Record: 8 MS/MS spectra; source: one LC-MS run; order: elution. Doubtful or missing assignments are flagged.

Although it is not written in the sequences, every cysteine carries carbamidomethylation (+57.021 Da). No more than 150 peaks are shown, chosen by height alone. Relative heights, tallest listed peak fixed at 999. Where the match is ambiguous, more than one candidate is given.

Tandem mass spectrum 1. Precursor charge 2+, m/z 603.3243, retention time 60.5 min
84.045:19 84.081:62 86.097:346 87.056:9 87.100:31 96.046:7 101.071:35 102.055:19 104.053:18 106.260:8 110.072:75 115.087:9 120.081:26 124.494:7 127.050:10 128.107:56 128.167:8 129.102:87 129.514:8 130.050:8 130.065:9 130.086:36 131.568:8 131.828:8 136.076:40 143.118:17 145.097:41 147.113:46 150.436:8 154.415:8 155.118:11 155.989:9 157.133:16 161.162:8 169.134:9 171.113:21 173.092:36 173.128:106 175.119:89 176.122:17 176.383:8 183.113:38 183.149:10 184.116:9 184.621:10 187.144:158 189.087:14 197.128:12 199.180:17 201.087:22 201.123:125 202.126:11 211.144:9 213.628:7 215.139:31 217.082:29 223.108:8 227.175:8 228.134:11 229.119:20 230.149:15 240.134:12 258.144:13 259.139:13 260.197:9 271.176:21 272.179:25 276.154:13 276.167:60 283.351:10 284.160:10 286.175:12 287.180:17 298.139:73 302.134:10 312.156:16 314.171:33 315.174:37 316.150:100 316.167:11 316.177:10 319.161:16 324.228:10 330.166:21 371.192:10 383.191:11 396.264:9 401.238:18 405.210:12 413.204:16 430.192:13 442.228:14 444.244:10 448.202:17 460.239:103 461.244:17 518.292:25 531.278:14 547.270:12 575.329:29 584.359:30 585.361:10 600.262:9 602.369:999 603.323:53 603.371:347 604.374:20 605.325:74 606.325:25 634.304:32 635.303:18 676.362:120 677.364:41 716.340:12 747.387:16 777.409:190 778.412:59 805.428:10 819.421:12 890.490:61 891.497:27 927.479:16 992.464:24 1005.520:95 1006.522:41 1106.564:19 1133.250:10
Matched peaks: 175.12: y1 +R, 276.17: y2 +T, 405.21: y3 +E, 518.29: y4 +L, 605.33: y5 +S, 676.36: y6 +A, 777.41: y7 +T, 890.49: y8 +L, 1005.52: y9 +D, 1106.56: y10 +T, 201.12: b2 +VT, 316.15: b3 +D, 259.14: y2-17, 183.11: b2-18, 298.14: b3-18, 173.13: a2, 603.32: precursor(2+), 145.10: int. TA-28, 173.09: int. TA, 187.14: int. LT-28, 189.09: int. TD-28, 197.13: int. LT-18, 215.14: int. LT, 217.08: int. TD, 229.12: int. DL, 286.18: int. LTA, 312.16: int. TDL-18, 330.17: int. TDL, 84.05: Imm-E-18, 86.10: Imm-L/I, 102.06: Imm-E, 87.10: Imm-L/I M+1, 176.12: y1 M+1, 184.12: b2-18 M+1, 202.13: b2 M+1, 606.33: y5 M+1, 677.36: y6 M+1, 778.41: y7 M+1, 891.50: y8 M+1, 1006.52: y9 M+1
Proposed peptides:
- VTDLTASLETR [firm]
Modifications: none; Calculated mass: 1204.6299 Da; Mass error: +3.4 ppm; Explained intensity: 44%

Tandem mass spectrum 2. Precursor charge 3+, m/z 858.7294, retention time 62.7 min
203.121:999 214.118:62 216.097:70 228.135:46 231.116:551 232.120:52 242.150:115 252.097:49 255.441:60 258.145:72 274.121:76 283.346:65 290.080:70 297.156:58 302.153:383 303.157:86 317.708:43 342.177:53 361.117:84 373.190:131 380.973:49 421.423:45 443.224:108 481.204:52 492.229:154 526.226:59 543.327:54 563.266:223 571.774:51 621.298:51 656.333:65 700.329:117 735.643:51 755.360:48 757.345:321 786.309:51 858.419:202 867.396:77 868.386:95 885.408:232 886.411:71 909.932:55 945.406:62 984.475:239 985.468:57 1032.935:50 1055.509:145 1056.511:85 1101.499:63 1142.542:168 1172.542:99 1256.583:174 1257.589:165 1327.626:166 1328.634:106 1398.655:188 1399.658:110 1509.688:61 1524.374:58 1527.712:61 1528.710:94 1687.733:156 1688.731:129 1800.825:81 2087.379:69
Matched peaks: 492.23: y4, 563.27: y5 +A, 700.33: y6 +H, 757.35: y7 +G, 885.41: y8 +Q, 984.48: y9 +V, 1055.51: y10 +A, 1142.54: y11 +S, 571.77: y11(2+), 1256.58: y12 +N, 1327.63: y13 +A, 1398.66: y14 +A, 1527.71: y15 +E, 1687.73: y16 +C, 1800.83: y17 +L, 231.12: b2 +MV, 302.15: b3 +A, 373.19: b4 +A, 258.15: y2-18, 867.40: y8-18, 868.39: y8-17, 1509.69: y15-18, 203.12: a2, 214.12: int. AAA, 216.10: int. TN, 228.14: int. NL, 242.15: int. VAA, 274.12: int. LC, 290.08: int. CE, 342.18: int. NNL, 361.12: int. CEA, 443.22: int. TNNL, 232.12: b2 M+1, 303.16: b3 M+1, 886.41: y8 M+1, 1056.51: y10 M+1, 1257.59: y12 M+1, 1328.63: y13 M+1, 1399.66: y14 M+1, 1528.71: y15 M+1, 1688.73: y16 M+1
Proposed peptides:
- MVAAATNNLCEAANSAVQGHASEEK isolated at M+1 [good]
Modifications: only the fixed ones; Calculated mass: 2572.1646 Da; Explained intensity: 81%

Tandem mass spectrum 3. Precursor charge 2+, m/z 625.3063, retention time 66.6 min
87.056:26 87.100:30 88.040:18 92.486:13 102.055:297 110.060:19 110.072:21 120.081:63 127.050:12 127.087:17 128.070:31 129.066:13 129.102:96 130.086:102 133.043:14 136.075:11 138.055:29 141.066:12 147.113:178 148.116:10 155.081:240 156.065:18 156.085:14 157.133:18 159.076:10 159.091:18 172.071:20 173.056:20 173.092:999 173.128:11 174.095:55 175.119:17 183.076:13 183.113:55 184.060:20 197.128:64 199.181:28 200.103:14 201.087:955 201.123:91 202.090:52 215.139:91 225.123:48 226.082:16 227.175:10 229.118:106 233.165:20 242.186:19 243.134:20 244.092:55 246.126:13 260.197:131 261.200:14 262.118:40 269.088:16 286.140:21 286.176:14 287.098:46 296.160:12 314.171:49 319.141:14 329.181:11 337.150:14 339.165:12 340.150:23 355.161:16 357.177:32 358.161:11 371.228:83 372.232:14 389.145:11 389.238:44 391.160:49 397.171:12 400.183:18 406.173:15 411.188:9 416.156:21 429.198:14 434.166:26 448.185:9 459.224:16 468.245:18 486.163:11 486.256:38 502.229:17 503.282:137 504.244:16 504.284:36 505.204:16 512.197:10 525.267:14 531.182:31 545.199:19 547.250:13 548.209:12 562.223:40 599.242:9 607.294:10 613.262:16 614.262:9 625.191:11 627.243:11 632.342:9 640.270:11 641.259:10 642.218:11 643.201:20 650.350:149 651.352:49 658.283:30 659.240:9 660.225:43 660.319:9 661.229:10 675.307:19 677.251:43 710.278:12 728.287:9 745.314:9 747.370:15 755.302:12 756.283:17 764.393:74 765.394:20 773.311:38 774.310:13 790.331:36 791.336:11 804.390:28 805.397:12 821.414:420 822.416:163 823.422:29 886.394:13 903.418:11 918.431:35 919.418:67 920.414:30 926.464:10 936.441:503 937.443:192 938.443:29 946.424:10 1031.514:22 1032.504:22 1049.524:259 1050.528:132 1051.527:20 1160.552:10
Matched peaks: 147.11: y1 +K, 260.20: y2 +L, 389.24: y3 +E, 503.28: y4 +N, 650.35: y5 +F, 764.39: y6 +N, 821.41: y7 +G, 936.44: y8 +D, 1049.52: y9 +L, 525.27: y9(2+), 201.09: b2 +AE, 314.17: b3 +L, 429.20: b4 +D, 129.10: y1-18, 130.09: y1-17, 242.19: y2-18, 371.23: y3-18, 486.26: y4-17, 632.34: y5-18, 747.37: y6-17, 804.39: y7-17, 918.43: y8-18, 919.42: y8-17, 1031.51: y9-18, 1032.50: y9-17, 1160.55: y10-18, 183.08: b2-18, 296.16: b3-18, 411.19: b4-18, 173.09: a2, 286.18: a3, 172.07: int. GN, 173.06: int. DG, 201.12: int. LD-28, 215.14: int. EL-28, 225.12: int. EL-18, 226.08: int. NE-18, 229.12: int. LD, 243.13: int. EL, 244.09: int. NE, 262.12: int. NF, 286.14: int. LDG, 287.10: int. DGN, 319.14: int. GNF, 339.17: int. NEL-18, 340.15: int. ELD-18, 357.18: int. NEL, 358.16: int. ELD, 391.16: int. FNE, 400.18: int. LDGN, 434.17: int. DGNF, 504.24: int. FNEL, 505.20: int. NFNE, 87.06: Imm-N, 88.04: Imm-D, 102.06: Imm-E, 120.08: Imm-F, 148.12: y1 M+1, 174.10: a2 M+1, 202.09: b2 M+1, 261.20: y2 M+1, 372.23: y3-18 M+1, 504.28: y4 M+1, 651.35: y5 M+1, 765.39: y6 M+1, 805.40: y7-17 M+1, 822.42: y7 M+1, 823.42: y7 M+2, 920.41: y8-17 M+1, 937.44: y8 M+1, 938.44: y8 M+2, 1050.53: y9 M+1, 1051.53: y9 M+2
Proposed peptides:
- AELDGNFNELK [firm]
Modifications: none; Calculated mass: 1248.5986 Da; Mass error: -0.5 ppm; Explained intensity: 81%

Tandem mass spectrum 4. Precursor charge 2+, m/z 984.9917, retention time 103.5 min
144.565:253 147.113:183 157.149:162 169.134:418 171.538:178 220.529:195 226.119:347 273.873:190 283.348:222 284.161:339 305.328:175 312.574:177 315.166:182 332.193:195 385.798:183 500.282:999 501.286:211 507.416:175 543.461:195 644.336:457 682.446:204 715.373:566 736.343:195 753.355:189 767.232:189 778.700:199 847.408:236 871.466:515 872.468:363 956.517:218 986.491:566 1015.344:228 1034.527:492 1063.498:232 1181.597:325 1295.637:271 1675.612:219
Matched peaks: 147.11: y1 +K, 332.19: y3 +AN, 500.28: y5 +PA, 644.34: y7 +GS, 715.37: y8 +A, 871.47: y10 +GV, 1034.53: y11 +Y, 1181.60: y12 +F, 1295.64: y13 +N, 315.17: y3-17, 226.12: b3-18, 284.16: int. PVS, 501.29: y5 M+1, 872.47: y10 M+1
Proposed peptides:
- ATAPVSFNFYGVAGSPAANK [good]
Modifications: none; Calculated mass: 1967.9741 Da; Mass error: -2.7 ppm; Explained intensity: 51%

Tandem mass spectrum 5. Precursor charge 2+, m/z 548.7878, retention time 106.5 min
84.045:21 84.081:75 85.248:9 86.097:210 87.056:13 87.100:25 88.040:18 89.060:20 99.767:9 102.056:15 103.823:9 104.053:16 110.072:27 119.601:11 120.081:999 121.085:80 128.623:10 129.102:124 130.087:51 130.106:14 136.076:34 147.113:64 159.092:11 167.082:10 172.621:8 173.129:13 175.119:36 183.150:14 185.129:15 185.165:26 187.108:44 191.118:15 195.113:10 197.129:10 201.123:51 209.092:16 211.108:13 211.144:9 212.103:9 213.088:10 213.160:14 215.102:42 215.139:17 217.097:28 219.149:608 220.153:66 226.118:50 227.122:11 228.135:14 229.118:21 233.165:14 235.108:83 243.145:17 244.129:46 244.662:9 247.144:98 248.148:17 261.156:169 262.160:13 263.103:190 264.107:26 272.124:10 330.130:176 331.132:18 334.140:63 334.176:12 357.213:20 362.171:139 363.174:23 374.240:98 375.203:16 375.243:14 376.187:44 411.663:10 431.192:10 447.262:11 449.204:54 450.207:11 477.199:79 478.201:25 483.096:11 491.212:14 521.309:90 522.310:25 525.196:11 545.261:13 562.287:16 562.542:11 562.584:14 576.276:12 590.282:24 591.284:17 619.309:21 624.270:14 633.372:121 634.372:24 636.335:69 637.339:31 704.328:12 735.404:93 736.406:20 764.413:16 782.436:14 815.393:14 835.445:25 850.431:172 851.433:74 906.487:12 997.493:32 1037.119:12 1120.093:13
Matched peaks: 147.11: y1 +K, 261.16: y2 +N, 374.24: y3 +L, 521.31: y4 +F, 636.34: y5 +D, 735.40: y6 +V, 850.43: y7 +D, 997.49: y8 +F, 247.14: b2 +VF, 362.17: b3 +D, 129.10: y1-18, 130.09: y1-17, 243.15: y2-18, 244.13: y2-17, 357.21: y3-17, 619.31: y5-17, 219.15: a2, 334.18: a3, 187.11: int. DV-28, 215.10: int. DV, 228.14: int. LN, 235.11: int. FD-28, 263.10: int. FD, 330.13: int. DVD, 375.20: int. FLN, 376.19: int. DFL, 477.20: int. FDVD, 84.08: Imm-K-17, 86.10: Imm-L/I, 87.06: Imm-N, 88.04: Imm-D, 120.08: Imm-F, 87.10: Imm-L/I M+1, 121.09: Imm-F M+1, 130.11: y1-18 M+1, 220.15: a2 M+1, 248.15: b2 M+1, 262.16: y2 M+1, 264.11: int. FD M+1, 331.13: int. DVD M+1, 363.17: b3 M+1, 375.24: y3 M+1, 478.20: int. FDVD M+1, 522.31: y4 M+1, 637.34: y5 M+1, 736.41: y6 M+1, 851.43: y7 M+1
Proposed peptides:
- VFDVDFLNK [firm]
Modifications: none; Calculated mass: 1095.5601 Da; Mass error: +0.9 ppm; Explained intensity: 78%

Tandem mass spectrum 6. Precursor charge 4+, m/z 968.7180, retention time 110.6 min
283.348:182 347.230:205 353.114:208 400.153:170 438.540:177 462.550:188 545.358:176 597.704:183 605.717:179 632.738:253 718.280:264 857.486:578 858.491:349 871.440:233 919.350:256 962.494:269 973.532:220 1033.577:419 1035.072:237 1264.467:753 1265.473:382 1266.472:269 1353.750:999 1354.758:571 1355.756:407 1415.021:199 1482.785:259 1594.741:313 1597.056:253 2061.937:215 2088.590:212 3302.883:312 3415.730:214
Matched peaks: 347.23: y3 +TVK, 857.49: y7, 1353.75: y12, 718.28: b7, 919.35: b10 +SGG, 1264.47: b13 +SEE, 632.74: b13(2+), 858.49: y7 M+1, 1265.47: b13 M+1, 1266.47: b13 M+2, 1354.76: y12 M+1, 1355.76: y12 M+2
Proposed peptides:
- SSGGEHYSGGSEELSDDITQQQLLPGVKDPNLWTVK [tentative]

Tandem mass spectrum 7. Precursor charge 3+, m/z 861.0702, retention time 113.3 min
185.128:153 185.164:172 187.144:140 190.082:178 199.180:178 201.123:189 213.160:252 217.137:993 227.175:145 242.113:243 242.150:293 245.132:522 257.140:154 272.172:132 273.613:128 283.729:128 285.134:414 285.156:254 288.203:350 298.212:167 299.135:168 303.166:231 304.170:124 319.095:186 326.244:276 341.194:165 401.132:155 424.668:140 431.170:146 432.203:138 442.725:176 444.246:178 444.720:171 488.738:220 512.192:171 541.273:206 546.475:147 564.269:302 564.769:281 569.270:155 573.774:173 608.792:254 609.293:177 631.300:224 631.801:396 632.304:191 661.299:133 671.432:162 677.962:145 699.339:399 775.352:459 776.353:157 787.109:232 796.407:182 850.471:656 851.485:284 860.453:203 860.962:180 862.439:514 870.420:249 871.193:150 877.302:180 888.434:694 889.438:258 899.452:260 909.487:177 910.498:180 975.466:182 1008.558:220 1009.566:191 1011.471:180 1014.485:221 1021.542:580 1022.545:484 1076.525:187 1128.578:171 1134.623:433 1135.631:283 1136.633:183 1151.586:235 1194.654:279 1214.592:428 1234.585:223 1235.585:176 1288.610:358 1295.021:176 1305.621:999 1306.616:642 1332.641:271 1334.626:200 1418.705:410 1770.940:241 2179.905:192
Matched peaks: 699.34: y7, 899.45: y9 +TV, 1014.49: y10 +D, 1214.59: y12 +SL, 1011.47: y19(2+), 1234.59: y23(2+), 245.13: b2 +LM, 217.14: a2
Proposed peptides:
- LMISDSELSDEFSLDTVGSHGDVK [good]
Modifications: none; Calculated mass: 2580.1901 Da; Mass error: -0.5 ppm; Explained intensity: 13%

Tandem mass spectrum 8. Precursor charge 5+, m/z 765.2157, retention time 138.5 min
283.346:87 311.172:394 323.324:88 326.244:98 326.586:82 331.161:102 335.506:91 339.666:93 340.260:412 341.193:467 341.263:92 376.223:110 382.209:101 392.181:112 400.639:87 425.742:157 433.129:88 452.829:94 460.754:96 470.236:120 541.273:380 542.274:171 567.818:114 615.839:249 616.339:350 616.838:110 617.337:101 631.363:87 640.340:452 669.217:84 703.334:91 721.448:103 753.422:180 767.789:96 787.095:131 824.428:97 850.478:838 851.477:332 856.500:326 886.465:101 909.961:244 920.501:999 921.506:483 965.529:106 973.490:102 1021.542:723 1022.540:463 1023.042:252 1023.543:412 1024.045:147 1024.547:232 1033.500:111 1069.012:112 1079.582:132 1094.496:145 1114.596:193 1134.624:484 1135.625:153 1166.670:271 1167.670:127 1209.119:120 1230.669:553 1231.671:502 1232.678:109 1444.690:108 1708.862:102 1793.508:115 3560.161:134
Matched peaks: 341.19: y3 +HGK, 470.24: y4 +E, 541.27: y5 +A, 640.34: y6 +V, 753.42: y7 +L, 850.48: y8 +P, 425.74: y8(2+), 1021.54: y10 +GN, 1134.62: y11 +L, 567.82: y11(2+), 340.26: b3 +LLI, 1079.58: b18(2+), 615.84: y12-17(2+), 1114.60: b19-17(2+), 326.24: int. LIV, 331.16: int. TSAA, 376.22: int. IVY, 382.21: int. LGNP, 341.26: b3 M+1, 542.27: y5 M+1, 616.34: y12-17(2+) M+1, 616.84: y12-17(2+) M+2, 617.34: y12-17(2+) M+3, 851.48: y8 M+1, 1022.54: y10 M+1, 1023.54: y10 M+2, 1024.55: y10 M+3, 1135.63: y11 M+1
Proposed peptides:
- LLIVYPWTQRHFATFGNLSTSAAILGNPLVAEHGK [good]
Modifications: none; Calculated mass: 3821.0417 Da; Mass error: +0.1 ppm; Explained intensity: 52%

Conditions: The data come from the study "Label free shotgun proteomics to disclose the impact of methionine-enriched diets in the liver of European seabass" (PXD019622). Sampled organism(s): Dicentrarchus labrax. Conditions of this sample: material: liver; time: 85 days of feeding. The peptides result from digestion with trypsin. Acquisition was done on Q Exactive.